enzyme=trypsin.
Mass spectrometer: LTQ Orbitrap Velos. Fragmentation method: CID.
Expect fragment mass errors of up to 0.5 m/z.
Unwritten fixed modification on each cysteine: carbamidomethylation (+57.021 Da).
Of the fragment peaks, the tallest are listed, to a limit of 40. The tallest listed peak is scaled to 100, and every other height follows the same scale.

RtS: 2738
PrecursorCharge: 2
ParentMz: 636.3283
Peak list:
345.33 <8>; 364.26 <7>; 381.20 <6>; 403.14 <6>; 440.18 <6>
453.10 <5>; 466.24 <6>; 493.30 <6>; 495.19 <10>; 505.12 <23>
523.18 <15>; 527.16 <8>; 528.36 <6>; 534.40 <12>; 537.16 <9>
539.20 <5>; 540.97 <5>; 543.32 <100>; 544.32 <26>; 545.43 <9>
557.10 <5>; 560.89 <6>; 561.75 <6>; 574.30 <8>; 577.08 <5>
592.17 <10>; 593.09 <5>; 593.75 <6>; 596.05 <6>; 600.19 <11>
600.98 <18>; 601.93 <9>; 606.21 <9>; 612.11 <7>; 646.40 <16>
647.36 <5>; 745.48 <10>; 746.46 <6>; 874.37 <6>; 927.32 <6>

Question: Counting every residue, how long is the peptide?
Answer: A total of 12 residues.

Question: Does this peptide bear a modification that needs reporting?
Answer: Modifications to report: none.

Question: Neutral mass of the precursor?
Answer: The m/z less the proton mass (1.00728), all multiplied by 2, is 1270.642 Da.

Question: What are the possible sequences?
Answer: ADPNEVTSLGLR
ID confidence: near certain
Alternatives: n/a

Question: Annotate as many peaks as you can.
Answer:
m/z 345.33: y3
m/z 646.40: y6
m/z 745.48: y7
m/z 495.19: y9^2
m/z 543.32: y10^2
m/z 600.98: y11^2
m/z 527.16: b5
m/z 927.32: b9
m/z 381.20: b4-NH3
m/z 647.36: y6 isotope

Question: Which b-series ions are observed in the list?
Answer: b5 and b9.

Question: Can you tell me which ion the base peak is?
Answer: m/z 543.32 represents y10^2, namely the last 10 residues (PNEVTSLGLR), charge 2+.

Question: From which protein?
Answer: Cytochrome c-type biogenesis protein (cycH, A0A140FWM3), residues 216 to 227.

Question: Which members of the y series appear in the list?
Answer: y3, y6, y7, y9, y10 and y11.